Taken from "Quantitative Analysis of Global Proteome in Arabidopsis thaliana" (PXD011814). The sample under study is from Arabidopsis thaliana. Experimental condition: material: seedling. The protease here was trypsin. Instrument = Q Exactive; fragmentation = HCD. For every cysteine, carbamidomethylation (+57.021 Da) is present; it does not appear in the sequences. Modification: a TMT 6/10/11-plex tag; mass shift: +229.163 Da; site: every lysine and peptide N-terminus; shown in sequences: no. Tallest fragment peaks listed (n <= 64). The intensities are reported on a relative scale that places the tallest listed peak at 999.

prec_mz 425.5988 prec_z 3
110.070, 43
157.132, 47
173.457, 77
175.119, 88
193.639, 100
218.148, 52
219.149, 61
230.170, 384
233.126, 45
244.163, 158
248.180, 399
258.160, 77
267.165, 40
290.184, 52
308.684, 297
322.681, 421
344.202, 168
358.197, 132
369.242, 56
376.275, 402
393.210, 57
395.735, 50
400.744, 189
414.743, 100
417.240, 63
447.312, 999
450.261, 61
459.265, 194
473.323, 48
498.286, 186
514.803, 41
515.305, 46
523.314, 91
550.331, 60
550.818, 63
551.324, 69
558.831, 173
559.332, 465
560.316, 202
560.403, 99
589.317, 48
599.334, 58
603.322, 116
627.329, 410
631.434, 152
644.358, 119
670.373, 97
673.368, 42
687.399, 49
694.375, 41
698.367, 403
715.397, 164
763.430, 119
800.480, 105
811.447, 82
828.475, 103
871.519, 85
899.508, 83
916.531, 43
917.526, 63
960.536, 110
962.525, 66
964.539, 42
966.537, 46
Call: REEAIAK
Confidence: strong, 90%
Close rivals: REEALAK [very weak, 10%]
These differ only by I and L, which have the same mass.
Modified residues: only the fixed ones | Calculated mass: 1273.7760 Da | Precursor mass error: -1.1 ppm | Cleavages seen: 6 of 6 | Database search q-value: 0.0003 | Measured neutral mass: 1273.775 Da | Order not shown by the fragments: none
Labelled peaks (best match):
110.070, 43 [n/a]
157.132, 47 [n/a]
173.457, 77 [n/a]
175.119, 88 [n/a]
193.639, 100 [b1++]
218.148, 52 [n/a]
219.149, 61 [n/a]
230.170, 384 [cleaved tag]
233.126, 45 [n/a]
244.163, 158 [n/a]
248.180, 399 [n/a]
258.160, 77 [b2++]
267.165, 40 [n/a]
290.184, 52 [n/a]
308.684, 297 [n/a]
322.681, 421 [b3++]
344.202, 168 [n/a]
358.197, 132 [b4++]
369.242, 56 [n/a]
376.275, 402 [y1]
393.210, 57 [n/a]
395.735, 50 [n/a]
400.744, 189 [n/a]
414.743, 100 [b5++]
417.240, 63 [n/a]
447.312, 999 [y2]
450.261, 61 [b6++]
459.265, 194 [n/a]
473.323, 48 [n/a]
498.286, 186 [b2-NH3]
514.803, 41 [n/a]
515.305, 46 [b2]
523.314, 91 [n/a]
550.331, 60 [n/a]
550.818, 63 [n/a]
551.324, 69 [n/a]
558.831, 173 [n/a]
559.332, 465 [n/a]
560.316, 202 [n/a]
560.403, 99 [y3]
589.317, 48 [n/a]
599.334, 58 [n/a]
603.322, 116 [n/a]
627.329, 410 [b3-NH3]
631.434, 152 [y4]
644.358, 119 [b3]
670.373, 97 [n/a]
673.368, 42 [n/a]
687.399, 49 [a4]
694.375, 41 [n/a]
698.367, 403 [b4-NH3]
715.397, 164 [b4]
763.430, 119 [n/a]
800.480, 105 [a5]
811.447, 82 [b5-NH3]
828.475, 103 [b5]
871.519, 85 [y6-H2O]
899.508, 83 [b6]
916.531, 43 [n/a]
917.526, 63 [n/a]
960.536, 110 [n/a]
962.525, 66 [n/a]
964.539, 42 [n/a]
966.537, 46 [n/a]